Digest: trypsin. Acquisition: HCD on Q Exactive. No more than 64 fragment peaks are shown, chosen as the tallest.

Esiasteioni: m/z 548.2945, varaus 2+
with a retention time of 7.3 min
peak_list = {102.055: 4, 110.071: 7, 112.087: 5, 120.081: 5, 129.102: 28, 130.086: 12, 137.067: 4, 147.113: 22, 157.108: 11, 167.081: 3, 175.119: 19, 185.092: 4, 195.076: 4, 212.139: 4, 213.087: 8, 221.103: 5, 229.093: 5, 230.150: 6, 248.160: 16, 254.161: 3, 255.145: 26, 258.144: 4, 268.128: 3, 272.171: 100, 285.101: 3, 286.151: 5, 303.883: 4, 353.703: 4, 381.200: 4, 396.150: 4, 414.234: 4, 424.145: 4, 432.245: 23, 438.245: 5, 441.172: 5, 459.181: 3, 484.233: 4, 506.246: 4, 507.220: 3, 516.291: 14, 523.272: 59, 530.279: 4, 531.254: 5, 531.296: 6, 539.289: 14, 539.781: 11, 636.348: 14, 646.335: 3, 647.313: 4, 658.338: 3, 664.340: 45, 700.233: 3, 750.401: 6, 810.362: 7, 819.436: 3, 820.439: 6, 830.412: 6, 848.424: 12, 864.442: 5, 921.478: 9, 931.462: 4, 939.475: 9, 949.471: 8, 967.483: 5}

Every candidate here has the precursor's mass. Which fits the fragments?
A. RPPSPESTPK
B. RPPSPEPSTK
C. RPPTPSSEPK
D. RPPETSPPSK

(B)
Matched b and y ions per candidate: 8 for A, 11 for B, 5 for C and 5 for D.

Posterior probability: 99%
Peak identities: 102.055 immonium E | 112.087 immonium R-NH3 | 129.102 y1-H2O | 130.086 y1-NH3 | 147.113 y1 | 230.150 y2-H2O | 248.160 y2 | 254.161 b2 | 381.200 b7(2+) | 414.234 y4-H2O | 432.245 y4 | 438.245 b4 | 539.289 p-H2O(2+) | 539.781 p-NH3(2+) | 636.348 a6 | 646.335 b6-H2O | 647.313 b6-NH3 | 658.338 y6 | 664.340 b6 | 830.412 b8-H2O | 848.424 b8 | 921.478 a9 | 931.462 b9-H2O | 939.475 y9 | 949.471 b9